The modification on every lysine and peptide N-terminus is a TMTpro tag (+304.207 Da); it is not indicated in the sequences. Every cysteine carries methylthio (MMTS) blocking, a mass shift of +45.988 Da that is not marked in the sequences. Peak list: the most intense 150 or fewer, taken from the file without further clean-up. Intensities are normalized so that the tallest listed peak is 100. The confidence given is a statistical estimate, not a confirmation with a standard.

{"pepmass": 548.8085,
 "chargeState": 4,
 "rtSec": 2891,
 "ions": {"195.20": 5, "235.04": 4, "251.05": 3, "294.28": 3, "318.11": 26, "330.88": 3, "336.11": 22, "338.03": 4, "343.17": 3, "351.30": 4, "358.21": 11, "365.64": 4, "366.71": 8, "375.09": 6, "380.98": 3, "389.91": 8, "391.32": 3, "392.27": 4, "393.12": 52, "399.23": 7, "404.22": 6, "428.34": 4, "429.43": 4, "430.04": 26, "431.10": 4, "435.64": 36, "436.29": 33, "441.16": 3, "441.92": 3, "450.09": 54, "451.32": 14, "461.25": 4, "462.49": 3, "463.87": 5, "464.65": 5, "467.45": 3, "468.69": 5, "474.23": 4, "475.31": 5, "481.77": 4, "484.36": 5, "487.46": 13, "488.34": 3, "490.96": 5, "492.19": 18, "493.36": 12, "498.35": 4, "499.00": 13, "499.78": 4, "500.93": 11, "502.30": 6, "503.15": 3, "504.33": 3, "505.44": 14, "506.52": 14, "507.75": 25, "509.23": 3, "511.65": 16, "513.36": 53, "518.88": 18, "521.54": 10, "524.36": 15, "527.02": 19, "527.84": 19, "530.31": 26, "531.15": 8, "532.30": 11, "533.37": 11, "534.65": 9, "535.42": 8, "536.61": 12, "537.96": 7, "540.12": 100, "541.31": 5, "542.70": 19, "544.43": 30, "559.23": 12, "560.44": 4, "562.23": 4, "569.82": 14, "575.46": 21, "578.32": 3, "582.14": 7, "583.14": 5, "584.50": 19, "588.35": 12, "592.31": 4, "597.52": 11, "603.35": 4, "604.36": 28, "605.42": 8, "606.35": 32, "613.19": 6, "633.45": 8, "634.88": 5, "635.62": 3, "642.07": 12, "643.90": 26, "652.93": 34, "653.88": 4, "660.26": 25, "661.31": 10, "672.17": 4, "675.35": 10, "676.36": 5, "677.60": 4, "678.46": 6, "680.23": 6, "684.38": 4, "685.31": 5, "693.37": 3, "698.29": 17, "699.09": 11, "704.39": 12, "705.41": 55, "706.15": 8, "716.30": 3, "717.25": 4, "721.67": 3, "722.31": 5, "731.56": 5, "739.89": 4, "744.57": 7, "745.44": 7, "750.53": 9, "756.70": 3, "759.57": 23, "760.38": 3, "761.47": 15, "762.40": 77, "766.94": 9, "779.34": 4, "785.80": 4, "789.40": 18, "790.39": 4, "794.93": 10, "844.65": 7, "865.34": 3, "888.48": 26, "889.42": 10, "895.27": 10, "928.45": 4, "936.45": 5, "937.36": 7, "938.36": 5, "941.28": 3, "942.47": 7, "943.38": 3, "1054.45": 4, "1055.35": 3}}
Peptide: VTVAGGVHISGLHTESAPR
Estimated confidence: 0.99
Modifications: only the fixed ones
Molecular formula: C89[13C]7H159N27[15N]2O29
Error: +0.7 ppm
Backbone bonds with an ion: 14 of 18
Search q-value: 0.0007
From protein: Fatty acid synthase (FASN, P49327)
Protein positions: 1086-1104
Protein's organism: Homo sapiens
Observed mass: 2191.205 Da
Order taken from the database: S10-G11, A17-R19
Ion assignments:
- y3, 343.17
- b1, 404.22
- y4, 430.04
- y4 M+1, 431.10
- y12 3+, 435.64
- b2, 505.44
- b8 2+, 513.36
- y10 2+, 527.84
- precursor-H2O 4+, 544.43
- y5, 559.23
- b9 2+, 569.82
- y11 2+, 584.50
- b3, 604.36
- b3 M+1, 605.42
- b11 2+, 642.07
- y12 2+, 652.93
- y6, 660.26
- y6 M+1, 661.31
- b4, 675.35
- b4 M+1, 676.36
- b12 2+, 698.29
- y15 2+, 759.57
- b13 2+, 766.94
- b6, 789.40
- b6 M+1, 790.39
- y16 2+, 794.93
- b7, 888.48
- b7 M+1, 889.42
- y18 2+, 895.27
- y10, 1054.45
- y10 M+1, 1055.35

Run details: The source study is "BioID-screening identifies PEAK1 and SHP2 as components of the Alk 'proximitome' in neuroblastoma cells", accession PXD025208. Derived from Homo sapiens. Sample details: strain: neuroblastoma cell line expressing inducible ALK-BirA*; material: cells; extract: streptavidin pull-down of biotinylated proteins. The proteins underwent trypsin digestion. Instrument and fragmentation method: Orbitrap Fusion Lumos, CID. Fragment tolerance: 0.5 m/z.